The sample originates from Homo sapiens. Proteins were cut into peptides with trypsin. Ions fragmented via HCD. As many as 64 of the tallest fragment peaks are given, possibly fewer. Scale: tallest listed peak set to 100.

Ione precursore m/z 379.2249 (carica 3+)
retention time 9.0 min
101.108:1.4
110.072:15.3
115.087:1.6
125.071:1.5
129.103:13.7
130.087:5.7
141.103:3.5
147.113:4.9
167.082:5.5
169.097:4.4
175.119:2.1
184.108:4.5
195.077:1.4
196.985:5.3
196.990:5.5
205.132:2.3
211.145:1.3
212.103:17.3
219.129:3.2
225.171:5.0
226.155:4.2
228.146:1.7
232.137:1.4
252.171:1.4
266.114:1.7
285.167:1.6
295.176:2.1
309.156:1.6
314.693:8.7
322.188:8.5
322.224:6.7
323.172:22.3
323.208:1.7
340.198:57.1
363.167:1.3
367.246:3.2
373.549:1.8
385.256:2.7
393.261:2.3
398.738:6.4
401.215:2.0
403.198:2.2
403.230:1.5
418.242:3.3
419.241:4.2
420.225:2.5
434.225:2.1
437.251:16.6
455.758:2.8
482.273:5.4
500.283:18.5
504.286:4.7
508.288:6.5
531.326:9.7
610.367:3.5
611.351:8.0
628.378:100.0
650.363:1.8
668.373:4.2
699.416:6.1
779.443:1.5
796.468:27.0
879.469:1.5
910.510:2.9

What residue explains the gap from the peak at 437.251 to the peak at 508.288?
Observed difference: 71.037. Matching residue: alanine (A). Residue mass: 71.037.

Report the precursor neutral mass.
1134.653 Da, from (m/z − 1.00728) × 3.

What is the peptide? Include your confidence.
KPNPAPLRDK
ID confidence: confident
Lower-ranked matches: -

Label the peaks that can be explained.
a1 101.108, y1-H2O 129.103, y1-NH3 130.087, internal-PA-CO 141.103, y1 147.113, internal-PA 169.097, internal-PN-CO 184.108, internal-PL 211.145, internal-PN 212.103, b4²⁺ 219.129, b2 226.155, internal-PNP 309.156, y5²⁺ 314.693, b3-H2O 322.188, b3-NH3 323.172, b3 340.198, internal-PLR 367.246, precursor-NH3³⁺ 373.549, y7²⁺ 398.738, y3-NH3 401.215, y3 418.242, b4-H2O 419.241, b4-NH3 420.225, b4 437.251, y8²⁺ 455.758, internal-PLRD 482.273, y9²⁺ 504.286, b5 508.288, y4 531.326, y5-H2O 610.367, y5-NH3 611.351, y5 628.378, internal-PAPLRD 650.363, y6 699.416, y7-NH3 779.443, y7 796.468, y8 910.510